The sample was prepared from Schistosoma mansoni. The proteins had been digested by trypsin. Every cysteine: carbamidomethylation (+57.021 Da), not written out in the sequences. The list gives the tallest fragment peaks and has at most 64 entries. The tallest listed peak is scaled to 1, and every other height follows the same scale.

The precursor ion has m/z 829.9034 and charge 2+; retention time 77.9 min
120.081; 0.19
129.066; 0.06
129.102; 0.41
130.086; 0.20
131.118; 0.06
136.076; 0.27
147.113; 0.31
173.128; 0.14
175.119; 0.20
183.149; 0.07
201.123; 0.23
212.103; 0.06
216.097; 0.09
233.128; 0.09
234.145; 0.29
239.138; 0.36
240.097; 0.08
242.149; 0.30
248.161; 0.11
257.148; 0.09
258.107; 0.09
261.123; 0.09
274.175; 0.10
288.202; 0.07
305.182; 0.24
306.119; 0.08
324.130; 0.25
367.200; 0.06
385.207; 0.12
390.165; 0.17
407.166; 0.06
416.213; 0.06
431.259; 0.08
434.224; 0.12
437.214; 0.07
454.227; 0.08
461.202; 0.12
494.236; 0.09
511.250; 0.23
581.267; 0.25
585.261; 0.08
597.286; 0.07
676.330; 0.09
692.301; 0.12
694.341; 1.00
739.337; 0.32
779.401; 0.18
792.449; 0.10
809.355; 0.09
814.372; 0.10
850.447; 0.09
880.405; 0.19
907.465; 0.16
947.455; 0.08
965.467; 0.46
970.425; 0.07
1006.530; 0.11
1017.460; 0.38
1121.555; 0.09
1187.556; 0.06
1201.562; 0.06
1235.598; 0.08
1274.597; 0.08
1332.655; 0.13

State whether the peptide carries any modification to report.
Yep: acetylation on the N-terminus.

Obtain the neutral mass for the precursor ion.
It comes to 1657.792 Da, via (m/z − 1.00728) × 2.

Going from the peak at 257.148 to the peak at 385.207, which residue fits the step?
The gap amounts to 128.059; the matching residue is glutamine (Q) at residue mass 128.059.

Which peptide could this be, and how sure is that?
[+42.0106]-TLQSGIHADPYEASK
Reliability: very high
Also possible: none

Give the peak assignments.
129.102	y1-H2O
130.086	y1-NH3
136.076	imm(Y)
147.113	y1
216.097	internal-QS
233.128	internal-PY-CO
234.145	y2
239.138	b2-H2O
242.149	internal-LQ
257.148	b2
261.123	internal-PY
305.182	y3
324.130	internal-HAD
367.200	b3-H2O
385.207	b3
390.165	internal-PYE
416.213	y4-H2O
434.224	y4
437.214	internal-IHAD
454.227	b4-H2O
461.202	internal-PYEA
511.250	b5-H2O
597.286	y5
676.330	y6-H2O
694.341	y6
779.401	b7
809.355	y7
850.447	b8
880.405	y8
947.455	b9-H2O
965.467	b9
1017.460	y9
1187.556	y11
1274.597	y12

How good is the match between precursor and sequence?
We calculate m/z 829.9047, so the error is -1.5 ppm.

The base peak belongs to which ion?
The ion at m/z 694.341 is y6, corresponding to the last 6 residues (PYEASK), charge 1+.